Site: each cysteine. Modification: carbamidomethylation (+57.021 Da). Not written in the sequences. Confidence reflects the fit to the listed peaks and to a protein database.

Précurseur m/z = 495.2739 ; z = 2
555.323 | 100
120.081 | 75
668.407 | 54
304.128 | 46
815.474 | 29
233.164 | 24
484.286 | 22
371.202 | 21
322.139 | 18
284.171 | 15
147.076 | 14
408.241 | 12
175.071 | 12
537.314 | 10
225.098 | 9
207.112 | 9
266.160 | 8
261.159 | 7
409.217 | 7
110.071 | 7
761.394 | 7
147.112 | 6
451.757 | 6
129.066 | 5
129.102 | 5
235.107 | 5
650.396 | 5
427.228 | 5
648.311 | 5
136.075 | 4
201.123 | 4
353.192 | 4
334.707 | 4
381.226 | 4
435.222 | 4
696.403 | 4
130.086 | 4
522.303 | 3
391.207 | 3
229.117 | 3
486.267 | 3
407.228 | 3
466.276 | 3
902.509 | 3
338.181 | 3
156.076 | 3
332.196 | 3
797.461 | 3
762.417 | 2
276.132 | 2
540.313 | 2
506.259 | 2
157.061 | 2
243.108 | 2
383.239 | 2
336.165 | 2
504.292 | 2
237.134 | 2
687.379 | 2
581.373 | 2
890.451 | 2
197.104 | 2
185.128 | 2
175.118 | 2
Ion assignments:
  110.071 imm(H)
  120.081 imm(F)
  129.102 y1-18
  130.086 y1-17
  147.076 a2
  147.112 y1
  157.061 b2-18
  175.071 b2
  185.128 int. IA
  197.104 int. SH-28
  201.123 int. LS
  207.112 int. SF-28
  225.098 int. SH
  233.164 int. FI-28
  235.107 int. SF
  261.159 int. FI
  266.160 y2-18
  284.171 y2
  304.128 b3-18
  322.139 b3
  332.196 int. FIA
  334.707 y6(2+)
  338.181 int. LSH
  353.192 y3-18
  371.202 y3
  407.228 a4
  408.241 y7(2+)
  409.217 int. ALSH
  435.222 b4
  451.757 y8(2+)
  466.276 y4-18
  484.286 y4
  486.267 prec-18(2+)
  506.259 b5
  537.314 y5-18
  555.323 y5
  650.396 y6-18
  668.407 y6
  797.461 y7-18
  815.474 y7
  902.509 y8
Top hit: SSFIALSHK - 99%
Mods: none
Molecular formula: C45H72N12O13
Calculated monoisotopic mass: 988.5342 Da
Mass error: -0.9 ppm
Backbone bonds with an ion: 8 of 8
Organism: Homo sapiens

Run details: The sample derives from Homo sapiens. Which fragmentation method? HCD.